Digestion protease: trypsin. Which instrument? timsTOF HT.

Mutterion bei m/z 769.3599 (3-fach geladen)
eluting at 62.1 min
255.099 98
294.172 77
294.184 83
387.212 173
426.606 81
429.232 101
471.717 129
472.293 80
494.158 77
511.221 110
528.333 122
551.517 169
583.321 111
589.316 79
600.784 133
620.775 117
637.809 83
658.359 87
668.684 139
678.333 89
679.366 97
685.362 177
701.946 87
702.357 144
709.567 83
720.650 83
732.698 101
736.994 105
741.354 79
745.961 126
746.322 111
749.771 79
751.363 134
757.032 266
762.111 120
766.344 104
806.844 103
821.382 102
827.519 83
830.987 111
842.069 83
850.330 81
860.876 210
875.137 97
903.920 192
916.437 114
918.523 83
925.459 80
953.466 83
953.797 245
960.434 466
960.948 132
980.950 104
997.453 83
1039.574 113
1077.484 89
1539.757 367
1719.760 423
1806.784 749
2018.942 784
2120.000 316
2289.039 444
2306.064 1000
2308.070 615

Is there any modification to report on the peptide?
No reportable modification.

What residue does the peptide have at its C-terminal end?
K (lysine).

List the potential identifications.
1. WTVLSDILGDEDHLGDMDFK | 0.99

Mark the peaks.
2306.064 (p) | 2018.942 (y18) | 1806.784 (y16) | 960.434 (y17^2+) | 1719.760 (y15) | 2120.000 (y19) | 387.212 (b3) | 702.357 (b6) | 746.322 (y13^2+) | 1077.484 (y9) | 294.184 (y2) | 741.354 (b13^2+)

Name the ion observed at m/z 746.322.
At m/z 746.322: y13^2+, corresponding to the last 13 residues (LGDEDHLGDMDFK), charge 2+.

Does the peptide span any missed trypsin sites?
Count: 0.